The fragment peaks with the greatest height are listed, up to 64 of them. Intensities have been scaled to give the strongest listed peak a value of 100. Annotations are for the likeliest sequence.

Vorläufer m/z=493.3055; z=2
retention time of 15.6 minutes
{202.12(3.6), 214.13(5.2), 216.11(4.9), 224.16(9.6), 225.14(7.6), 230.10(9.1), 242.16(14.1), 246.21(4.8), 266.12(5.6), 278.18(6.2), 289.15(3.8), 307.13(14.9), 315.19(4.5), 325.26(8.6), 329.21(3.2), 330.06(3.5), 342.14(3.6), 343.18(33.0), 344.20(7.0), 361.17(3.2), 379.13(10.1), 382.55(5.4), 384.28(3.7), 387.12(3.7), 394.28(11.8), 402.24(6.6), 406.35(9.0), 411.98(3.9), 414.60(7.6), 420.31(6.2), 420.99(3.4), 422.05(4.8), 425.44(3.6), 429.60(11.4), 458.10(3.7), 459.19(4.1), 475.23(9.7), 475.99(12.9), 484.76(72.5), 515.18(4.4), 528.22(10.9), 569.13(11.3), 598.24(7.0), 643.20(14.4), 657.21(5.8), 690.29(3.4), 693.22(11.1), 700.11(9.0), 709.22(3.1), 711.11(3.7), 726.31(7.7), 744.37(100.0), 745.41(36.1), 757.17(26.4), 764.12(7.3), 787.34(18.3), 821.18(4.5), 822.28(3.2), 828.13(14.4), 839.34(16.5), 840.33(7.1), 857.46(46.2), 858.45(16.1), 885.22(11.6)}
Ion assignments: 214.13 a2 | 224.16 b2-H2O | 242.16 b2 | 246.21 y2 | 325.26 y3-H2O | 329.21 b3 | 343.18 y3 | 515.18 b5 | 528.22 y5 | 643.20 b6 | 726.31 y7-H2O | 744.37 y7 | 745.41 y7 isotope | 857.46 y8 | 858.45 y8 isotope
Sequence: KISEGKPVK
P(correct): 99%
Precursor error: -0.3 ppm | Backbone bonds with an ion: 7 of 8 | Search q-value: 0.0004 | Protein's organism: Bacillus subtilis | Order taken from the database: V8-K9

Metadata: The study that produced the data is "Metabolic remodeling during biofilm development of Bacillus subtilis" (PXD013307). The sample is from Bacillus subtilis subsp. subtilis NCIB 3610 = ATCC 6051 = DSM 10. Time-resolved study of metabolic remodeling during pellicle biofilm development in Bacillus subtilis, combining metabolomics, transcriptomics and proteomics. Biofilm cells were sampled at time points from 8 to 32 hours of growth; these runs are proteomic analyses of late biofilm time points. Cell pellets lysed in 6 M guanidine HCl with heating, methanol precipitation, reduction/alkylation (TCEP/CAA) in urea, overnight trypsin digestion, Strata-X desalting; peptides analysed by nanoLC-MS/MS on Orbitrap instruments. Recorded for this sample: strain: NCIB 3610; material: pellicle biofilm cells; time: 28 h. Protease used: trypsin. Fragmentation type: HCD. The fragment scans are low resolution (about ±0.5 m/z).